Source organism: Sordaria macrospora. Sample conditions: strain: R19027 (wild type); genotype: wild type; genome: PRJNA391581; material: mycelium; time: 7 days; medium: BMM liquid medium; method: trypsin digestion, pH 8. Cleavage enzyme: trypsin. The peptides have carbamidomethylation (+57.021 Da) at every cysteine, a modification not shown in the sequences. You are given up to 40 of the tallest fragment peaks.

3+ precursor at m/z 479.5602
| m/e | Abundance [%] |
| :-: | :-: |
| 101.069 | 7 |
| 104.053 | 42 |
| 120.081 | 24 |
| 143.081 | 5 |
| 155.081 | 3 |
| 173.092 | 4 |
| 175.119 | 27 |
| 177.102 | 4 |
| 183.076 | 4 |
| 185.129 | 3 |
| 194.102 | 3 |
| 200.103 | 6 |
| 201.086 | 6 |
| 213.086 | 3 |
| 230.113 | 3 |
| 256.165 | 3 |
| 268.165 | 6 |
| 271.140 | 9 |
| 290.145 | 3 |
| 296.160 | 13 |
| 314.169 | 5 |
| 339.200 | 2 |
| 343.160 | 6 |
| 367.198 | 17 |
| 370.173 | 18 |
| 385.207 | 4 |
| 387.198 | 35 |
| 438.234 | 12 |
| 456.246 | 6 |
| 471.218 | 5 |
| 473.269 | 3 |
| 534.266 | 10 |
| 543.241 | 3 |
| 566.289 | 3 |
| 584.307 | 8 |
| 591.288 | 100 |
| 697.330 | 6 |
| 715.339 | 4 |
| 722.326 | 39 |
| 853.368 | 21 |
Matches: {"EAIAAQMMGFPDR": "99%"}
Modified residues: none
Molecular formula: C61H97N17O19S2
Theoretical neutral mass: 1435.6588 Da
Precursor error: -0.0 ppm
Matched intensity: 93%
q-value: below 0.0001
Source protein: Cyanate hydratase (cyn1, A0A8S9A359)
Location: 77-89
Stretches of unproven order: E1-A2
Labelled peaks:
* 591.288 = y5
* 104.053 = immonium M
* 722.326 = y6
* 387.198 = y3
* 175.119 = y1
* 120.081 = immonium F
* 853.368 = y7
* 370.173 = y3-NH3
* 367.198 = b4-H2O
* 296.160 = b3-H2O
* 438.234 = b5-H2O
* 534.266 = y4
* 271.140 = int(AAQ)
* 584.307 = b6
* 101.069 = immonium Q
* 201.086 = b2
* 200.103 = int(AQ)
* 456.246 = b5
* 697.330 = b7-H2O
* 143.081 = int(AA)
* 314.169 = b3
* 385.207 = b4
* 183.076 = b2-H2O
* 173.092 = a2
* 715.339 = b7
* 213.086 = int(PD)
* 566.289 = b6-H2O
* 185.129 = int(AI)
* 194.102 = y3++
* 290.145 = y2
* 256.165 = int(AIA)